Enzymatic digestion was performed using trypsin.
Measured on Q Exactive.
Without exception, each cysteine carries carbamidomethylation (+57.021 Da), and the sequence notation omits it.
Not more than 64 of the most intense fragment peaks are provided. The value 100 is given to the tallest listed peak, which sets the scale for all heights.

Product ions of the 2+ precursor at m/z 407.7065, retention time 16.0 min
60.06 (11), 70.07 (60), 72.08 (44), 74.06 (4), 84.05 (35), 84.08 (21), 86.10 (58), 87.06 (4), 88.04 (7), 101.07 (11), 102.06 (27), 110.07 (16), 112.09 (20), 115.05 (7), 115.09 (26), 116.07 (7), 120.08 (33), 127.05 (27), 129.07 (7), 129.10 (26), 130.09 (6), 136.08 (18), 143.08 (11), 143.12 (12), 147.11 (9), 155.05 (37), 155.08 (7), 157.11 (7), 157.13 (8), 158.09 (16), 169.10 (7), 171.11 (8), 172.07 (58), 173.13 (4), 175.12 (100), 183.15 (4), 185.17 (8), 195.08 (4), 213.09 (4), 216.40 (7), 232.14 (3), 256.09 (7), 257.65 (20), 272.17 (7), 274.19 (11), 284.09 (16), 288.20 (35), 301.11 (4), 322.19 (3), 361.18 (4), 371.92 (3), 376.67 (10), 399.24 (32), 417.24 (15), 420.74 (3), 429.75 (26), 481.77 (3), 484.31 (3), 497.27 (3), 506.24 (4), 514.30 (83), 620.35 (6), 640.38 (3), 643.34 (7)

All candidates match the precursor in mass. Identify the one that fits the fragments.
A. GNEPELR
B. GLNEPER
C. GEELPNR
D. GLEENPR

A, sequence GNEPELR. Matched b and y ions stand at 8 for A, 2 for B, 1 for C and 3 for D.

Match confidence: 0.99
Marked peaks: imm. P 70.07, imm. E-H2O 84.05, imm. L/I 86.10, imm. N 87.06, imm. E 102.06, imm. R-NH3 112.09, b2-NH3 155.05, y1-H2O 157.11, y1-NH3 158.09, b2 172.07, y1 175.12, y4^2 257.65, b3-NH3 284.09, y2 288.20, b3 301.11, y3-H2O 399.24, y3 417.24, y4-NH3 497.27, y4 514.30, y5 643.34